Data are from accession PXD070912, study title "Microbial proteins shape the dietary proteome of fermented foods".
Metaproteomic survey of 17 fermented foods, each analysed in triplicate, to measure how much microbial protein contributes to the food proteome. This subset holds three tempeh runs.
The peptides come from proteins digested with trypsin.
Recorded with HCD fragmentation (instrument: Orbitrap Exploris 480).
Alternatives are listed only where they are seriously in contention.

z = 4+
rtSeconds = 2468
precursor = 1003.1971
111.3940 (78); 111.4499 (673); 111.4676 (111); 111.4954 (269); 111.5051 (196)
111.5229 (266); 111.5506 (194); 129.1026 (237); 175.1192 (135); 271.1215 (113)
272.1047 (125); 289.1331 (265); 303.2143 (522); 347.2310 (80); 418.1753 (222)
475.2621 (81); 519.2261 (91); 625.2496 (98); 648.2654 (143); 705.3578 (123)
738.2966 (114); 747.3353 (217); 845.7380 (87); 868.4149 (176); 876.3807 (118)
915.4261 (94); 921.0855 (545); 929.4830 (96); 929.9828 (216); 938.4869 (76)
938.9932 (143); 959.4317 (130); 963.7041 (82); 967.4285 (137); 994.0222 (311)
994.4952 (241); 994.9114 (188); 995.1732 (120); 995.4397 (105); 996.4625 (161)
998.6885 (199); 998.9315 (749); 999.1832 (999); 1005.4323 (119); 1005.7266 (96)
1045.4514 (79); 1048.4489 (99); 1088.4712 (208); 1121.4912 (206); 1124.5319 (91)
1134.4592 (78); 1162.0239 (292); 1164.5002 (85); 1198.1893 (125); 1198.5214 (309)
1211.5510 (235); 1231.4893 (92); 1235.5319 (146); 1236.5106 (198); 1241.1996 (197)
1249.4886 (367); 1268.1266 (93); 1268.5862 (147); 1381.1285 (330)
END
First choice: C[+57.0215]KETEVEEEDPELVTC[+57.0215]KHQC[+57.0215]QQQQQYTEGDKR
Confidence: 0.99
PTMs: carbamidomethylation on C1, carbamidomethylation on C16 and carbamidomethylation on C20; Precursor mass error: +1.7 ppm; Explained intensity: 66%; Measured neutral mass: 4008.759 Da; Order not shown by the fragments: C1-K2, P11-E12, T15-K17, H18-Q23, T27-E28
Labelled peaks:
- 175.1192: y1 +R
- 303.2143: y2 +K
- 475.2621: y4 +GD
- 705.3578: y6 +TE
- 868.4149: y7 +Y
- 996.4625: y8 +Q
- 1124.5319: y9 +Q
- 967.4285: y15^2+
- 1162.0239: y18^2+ +TC[+57.0215]K
- 1211.5510: y19^2+ +V
- 845.7380: y20^3+ +L
- 1381.1285: y22^2+ +PE
- 921.0855: y22^3+
- 959.4317: y23^3+ +D
- 1045.4514: y25^3+ +EE
- 1088.4712: y26^3+ +E
- 1121.4912: y27^3+ +V
- 1164.5002: y28^3+ +E
- 1241.1996: y30^3+ +ET
- 289.1331: b2 +C[+57.0215]K
- 418.1753: b3 +E
- 519.2261: b4 +T
- 648.2654: b5 +E
- 747.3353: b6 +V
- 876.3807: b7 +E
- 1005.4323: b8 +E
- 1134.4592: b9 +E
- 1249.4886: b10 +D
- 625.2496: b10^2+
- 738.2966: b12^2+ +PE
- 1198.1893: b29^3+
- 1236.5106: b30^3+ +D
- 271.1215: b2-18
- 272.1047: b2-17
- 1231.4893: b10-18
- 998.6885: precursor-18^4+
- 998.9315: precursor-17^4+
- 999.1832: precursor-17^4+ 13C
- 1198.5214: b29^3+ 13C